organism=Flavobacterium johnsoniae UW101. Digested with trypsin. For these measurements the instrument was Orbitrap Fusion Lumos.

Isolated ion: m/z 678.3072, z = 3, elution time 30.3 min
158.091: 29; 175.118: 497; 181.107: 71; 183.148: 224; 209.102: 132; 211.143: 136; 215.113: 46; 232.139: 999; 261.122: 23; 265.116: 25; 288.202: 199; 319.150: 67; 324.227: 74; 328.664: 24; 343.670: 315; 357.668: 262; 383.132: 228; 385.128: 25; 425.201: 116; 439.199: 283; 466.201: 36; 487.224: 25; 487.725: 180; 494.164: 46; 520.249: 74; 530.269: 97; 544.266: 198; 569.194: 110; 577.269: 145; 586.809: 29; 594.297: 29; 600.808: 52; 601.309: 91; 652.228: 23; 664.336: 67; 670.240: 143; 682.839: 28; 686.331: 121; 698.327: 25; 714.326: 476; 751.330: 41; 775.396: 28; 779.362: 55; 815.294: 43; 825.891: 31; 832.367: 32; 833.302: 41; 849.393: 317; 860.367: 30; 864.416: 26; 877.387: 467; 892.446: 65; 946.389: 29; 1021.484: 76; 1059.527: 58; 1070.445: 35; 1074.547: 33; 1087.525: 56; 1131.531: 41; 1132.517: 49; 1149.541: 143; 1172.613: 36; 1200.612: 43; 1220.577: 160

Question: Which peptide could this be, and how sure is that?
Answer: SRFEGHYPILYTGEC(triox)GR [very likely]

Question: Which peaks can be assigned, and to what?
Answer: y1 175.118 | y2 232.139 | y3 383.132 | y5 569.194 | y6 670.240 | y7 833.302 | y8 946.389 | b4 520.249 | b5 577.269 | b6 714.326 | b6++ 357.668 | b7 877.387 | b7++ 439.199 | b8++ 487.725 | b9 1087.525 | b9++ 544.266 | b10 1200.612 | b10++ 600.808 | b14++ 825.891 | y1-NH3 158.091 | y2-NH3 215.113 | y4-H2O 494.164 | y6-H2O 652.228 | y7-H2O 815.294 | b7-NH3 860.367 | a6 686.331 | a7 849.393 | a9 1059.527 | a10 1172.613 | internal PI-CO 183.148 | internal PI 211.143 | internal YP 261.122 | internal YT 265.116 | internal PIL 324.227